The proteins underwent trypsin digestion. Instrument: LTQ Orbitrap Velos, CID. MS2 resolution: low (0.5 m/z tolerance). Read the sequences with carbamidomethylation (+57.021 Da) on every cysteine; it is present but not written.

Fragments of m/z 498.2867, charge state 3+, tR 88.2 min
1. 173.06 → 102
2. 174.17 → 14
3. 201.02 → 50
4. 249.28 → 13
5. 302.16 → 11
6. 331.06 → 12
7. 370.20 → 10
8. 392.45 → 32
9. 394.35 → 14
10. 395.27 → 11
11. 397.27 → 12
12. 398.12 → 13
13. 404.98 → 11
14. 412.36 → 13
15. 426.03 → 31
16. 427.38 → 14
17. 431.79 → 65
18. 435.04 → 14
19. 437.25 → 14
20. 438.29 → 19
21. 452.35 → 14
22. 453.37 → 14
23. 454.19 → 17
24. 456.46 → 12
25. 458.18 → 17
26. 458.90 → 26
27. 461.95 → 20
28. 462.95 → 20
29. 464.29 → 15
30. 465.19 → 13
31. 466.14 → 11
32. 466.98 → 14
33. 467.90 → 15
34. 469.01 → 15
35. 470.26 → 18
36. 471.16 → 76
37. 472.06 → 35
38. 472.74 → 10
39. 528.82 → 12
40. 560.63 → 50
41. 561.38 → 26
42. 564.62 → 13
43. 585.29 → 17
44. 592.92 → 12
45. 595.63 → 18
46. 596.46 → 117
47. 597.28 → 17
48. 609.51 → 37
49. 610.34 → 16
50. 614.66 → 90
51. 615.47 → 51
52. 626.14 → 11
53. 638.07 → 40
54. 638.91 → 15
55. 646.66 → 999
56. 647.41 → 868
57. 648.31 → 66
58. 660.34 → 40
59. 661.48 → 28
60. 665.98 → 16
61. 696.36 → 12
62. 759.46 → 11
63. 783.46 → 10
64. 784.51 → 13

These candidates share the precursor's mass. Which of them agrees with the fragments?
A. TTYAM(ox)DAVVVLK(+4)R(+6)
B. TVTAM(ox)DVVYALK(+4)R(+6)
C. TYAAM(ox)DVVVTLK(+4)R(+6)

Answer: B
Looking at matched b and y ions, we get 6 for A, 11 for B and 6 for C.

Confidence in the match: 98%
Fragment assignments:
- 646.66: y11(2+)
- 596.46: y10(2+)
- 173.06: a2
- 431.79: y11(3+)
- 201.02: b2
- 560.63: y9(2+)
- 660.34: y5